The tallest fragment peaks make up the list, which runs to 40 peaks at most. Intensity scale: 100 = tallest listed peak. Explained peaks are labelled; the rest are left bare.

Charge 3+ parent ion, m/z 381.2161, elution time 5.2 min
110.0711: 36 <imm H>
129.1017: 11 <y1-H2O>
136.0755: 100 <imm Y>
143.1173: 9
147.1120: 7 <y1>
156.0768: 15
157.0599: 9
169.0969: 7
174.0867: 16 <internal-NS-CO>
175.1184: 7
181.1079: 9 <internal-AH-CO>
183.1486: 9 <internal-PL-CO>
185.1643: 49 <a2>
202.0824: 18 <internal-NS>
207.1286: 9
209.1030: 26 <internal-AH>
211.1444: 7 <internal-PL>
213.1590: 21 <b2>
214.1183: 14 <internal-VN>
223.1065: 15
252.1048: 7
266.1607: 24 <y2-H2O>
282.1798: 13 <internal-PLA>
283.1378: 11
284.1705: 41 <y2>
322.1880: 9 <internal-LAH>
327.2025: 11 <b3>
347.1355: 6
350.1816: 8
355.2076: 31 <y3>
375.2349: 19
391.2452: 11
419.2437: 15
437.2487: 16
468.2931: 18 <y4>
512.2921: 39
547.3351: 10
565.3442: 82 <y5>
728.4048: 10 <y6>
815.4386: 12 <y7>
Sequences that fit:
1. IVNSYPLAHK (almost certain)
Molecular formula: C53H84N14O14 | Error: -2.3 ppm | Neutral mass: 1140.626 Da

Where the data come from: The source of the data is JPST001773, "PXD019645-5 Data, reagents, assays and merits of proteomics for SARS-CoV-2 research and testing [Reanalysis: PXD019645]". The digesting enzyme was trypsin. The data come from Orbitrap Fusion Lumos.